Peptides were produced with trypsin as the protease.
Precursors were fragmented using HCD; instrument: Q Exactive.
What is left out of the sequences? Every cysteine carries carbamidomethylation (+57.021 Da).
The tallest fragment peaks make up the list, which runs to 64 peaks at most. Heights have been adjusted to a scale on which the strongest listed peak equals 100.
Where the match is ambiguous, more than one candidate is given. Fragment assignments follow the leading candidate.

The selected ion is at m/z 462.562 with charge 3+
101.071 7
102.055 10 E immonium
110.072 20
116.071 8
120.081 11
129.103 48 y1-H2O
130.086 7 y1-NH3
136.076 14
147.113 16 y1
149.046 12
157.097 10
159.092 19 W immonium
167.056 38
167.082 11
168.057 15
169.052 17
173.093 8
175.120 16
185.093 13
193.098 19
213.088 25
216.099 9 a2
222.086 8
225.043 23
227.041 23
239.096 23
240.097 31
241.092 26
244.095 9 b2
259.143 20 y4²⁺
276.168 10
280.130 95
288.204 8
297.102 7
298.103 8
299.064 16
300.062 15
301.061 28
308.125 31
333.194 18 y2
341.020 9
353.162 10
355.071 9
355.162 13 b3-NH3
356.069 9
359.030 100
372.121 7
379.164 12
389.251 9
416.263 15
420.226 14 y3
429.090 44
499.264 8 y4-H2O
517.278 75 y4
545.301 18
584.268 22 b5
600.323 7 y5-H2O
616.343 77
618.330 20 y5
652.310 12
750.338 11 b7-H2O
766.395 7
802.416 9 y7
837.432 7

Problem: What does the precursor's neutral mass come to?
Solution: 1384.664 Da, calculated as (m/z − 1.00728) × 3.

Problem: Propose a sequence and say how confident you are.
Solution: NEKPDPSTPSWK, 99%